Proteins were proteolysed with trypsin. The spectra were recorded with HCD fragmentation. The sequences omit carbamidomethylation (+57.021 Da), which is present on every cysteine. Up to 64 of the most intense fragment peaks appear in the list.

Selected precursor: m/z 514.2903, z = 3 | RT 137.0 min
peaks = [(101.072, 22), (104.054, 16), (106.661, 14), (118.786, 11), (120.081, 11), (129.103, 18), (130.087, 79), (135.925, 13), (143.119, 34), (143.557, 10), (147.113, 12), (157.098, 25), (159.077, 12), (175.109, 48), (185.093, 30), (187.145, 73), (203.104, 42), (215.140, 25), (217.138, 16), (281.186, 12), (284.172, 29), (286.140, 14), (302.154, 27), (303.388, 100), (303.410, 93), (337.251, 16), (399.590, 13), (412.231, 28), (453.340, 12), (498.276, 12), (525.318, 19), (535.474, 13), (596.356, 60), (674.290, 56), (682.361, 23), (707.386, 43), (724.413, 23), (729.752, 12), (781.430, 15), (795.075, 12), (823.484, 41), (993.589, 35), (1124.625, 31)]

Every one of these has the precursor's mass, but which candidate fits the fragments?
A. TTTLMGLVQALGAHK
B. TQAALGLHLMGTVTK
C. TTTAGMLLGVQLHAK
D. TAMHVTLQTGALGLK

Answer: A
Looking at matched b and y ions, we get 10 for A, 1 for B, 3 for C and 1 for D.

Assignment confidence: very high, 99%
Matched peaks: {"y1 +K": 147.113, "y2 +H": 284.172, "y4 +GA": 412.231, "y5 +L": 525.318, "y6 +A": 596.356, "y7 +Q": 724.413, "y8 +V": 823.484, "y10 +GL": 993.589, "y11 +M": 1124.625, "b2 +TT": 203.104, "y1-H2O": 129.103, "y1-NH3": 130.087, "y7-NH3": 707.386, "b2-H2O": 185.093, "b3-H2O": 286.140, "a2": 175.109, "internal-TL-CO": 187.145, "internal-TL": 215.140, "internal-LMG": 302.154, "immonium Q": 101.072, "immonium M": 104.054}